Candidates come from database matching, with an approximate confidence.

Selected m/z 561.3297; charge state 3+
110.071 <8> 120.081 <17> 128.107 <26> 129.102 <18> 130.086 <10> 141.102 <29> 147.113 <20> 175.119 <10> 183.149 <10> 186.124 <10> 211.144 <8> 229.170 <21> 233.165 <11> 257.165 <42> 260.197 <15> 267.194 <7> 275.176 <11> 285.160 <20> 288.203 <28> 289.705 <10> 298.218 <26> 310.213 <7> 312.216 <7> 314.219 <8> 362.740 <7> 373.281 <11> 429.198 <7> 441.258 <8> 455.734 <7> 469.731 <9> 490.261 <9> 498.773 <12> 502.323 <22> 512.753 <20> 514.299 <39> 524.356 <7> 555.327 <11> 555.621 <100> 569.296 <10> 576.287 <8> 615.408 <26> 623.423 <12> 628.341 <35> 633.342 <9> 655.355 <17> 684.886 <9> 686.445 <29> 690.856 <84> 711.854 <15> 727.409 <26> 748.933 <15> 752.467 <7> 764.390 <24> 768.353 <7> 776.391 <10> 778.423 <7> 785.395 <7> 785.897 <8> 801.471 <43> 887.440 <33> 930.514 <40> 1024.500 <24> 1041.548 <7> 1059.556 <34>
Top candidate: K[+57.0215]KPLVEEDALEILK
Confidence in the match: weak, 50%
Other candidates: [+57.0215]-KKPLVEEDALEILK, weak, 40%
The site of the modification is ambiguous.
Organism: Caenorhabditis elegans
Ion assignments (best match): {"129.102": "y1-H2O", "130.086": "y1-NH3", "147.113": "y1", "260.197": "y2", "310.213": "internal PLV", "312.216": "b5++", "314.219": "b2", "373.281": "y3", "429.198": "internal EDAL", "441.258": "b7++", "490.261": "b8-NH3++", "498.773": "b8++", "502.323": "y4", "524.356": "b4", "555.327": "parent-H2O+++", "615.408": "y5", "623.423": "b5", "655.355": "b11++", "684.886": "y12++", "686.445": "y6", "748.933": "y13++", "752.467": "b6", "801.471": "y7", "930.514": "y8", "1041.548": "y9-H2O", "1059.556": "y9"}

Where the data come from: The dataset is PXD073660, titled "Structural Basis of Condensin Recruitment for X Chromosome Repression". The sample was obtained from Caenorhabditis elegans. Recorded for this sample: treatment: BS3 cross-linking; dose: 0.5 mM BS3; extract: in-gel trypsin digest of cross-linked bands. Digestion: trypsin. Spectra from Orbitrap Ascend.